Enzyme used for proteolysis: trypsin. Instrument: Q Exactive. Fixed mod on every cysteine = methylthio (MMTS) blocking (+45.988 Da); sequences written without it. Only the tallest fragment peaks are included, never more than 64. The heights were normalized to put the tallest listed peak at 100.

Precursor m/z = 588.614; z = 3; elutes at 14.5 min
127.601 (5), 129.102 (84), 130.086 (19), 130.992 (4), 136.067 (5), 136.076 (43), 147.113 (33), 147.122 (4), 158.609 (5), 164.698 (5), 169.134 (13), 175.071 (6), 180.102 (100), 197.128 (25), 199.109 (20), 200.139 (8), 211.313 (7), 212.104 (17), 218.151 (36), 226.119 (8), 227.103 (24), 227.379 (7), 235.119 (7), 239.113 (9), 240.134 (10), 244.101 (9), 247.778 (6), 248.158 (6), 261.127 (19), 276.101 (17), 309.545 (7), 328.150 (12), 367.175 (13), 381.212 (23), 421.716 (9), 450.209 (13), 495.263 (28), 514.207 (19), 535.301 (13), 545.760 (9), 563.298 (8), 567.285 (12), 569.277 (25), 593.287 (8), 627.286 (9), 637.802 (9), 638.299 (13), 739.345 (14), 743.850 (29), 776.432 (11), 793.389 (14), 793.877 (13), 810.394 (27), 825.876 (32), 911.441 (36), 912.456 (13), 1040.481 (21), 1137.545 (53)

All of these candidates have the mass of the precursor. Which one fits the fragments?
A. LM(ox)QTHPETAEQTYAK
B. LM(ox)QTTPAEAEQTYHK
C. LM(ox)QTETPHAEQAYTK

The peptide is LM(ox)QTHPETAEQTYAK (A). Matches among the b and y ions: 12 for A, 4 for B and 6 for C.

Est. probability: 99%
Peak identities:
y1-H2O 129.102
y1-NH3 130.086
imm. Y 136.076
y1 147.113
b2-CH4SO 197.128
y2-H2O 200.139
y2 218.151
b2 261.127
int(PET) 328.150
int(QTH) 367.175
y3 381.212
int(M(ox)QTH) 514.207
y10²⁺ 569.277
y5-NH3 593.287
b5 627.286
y11²⁺ 637.802
y11²⁺ isotope 638.299
y13-NH3²⁺ 743.850
y14-CH4SO²⁺ 793.877
y7 810.394
y14²⁺ 825.876
y8 911.441
y9 1040.481
y10 1137.545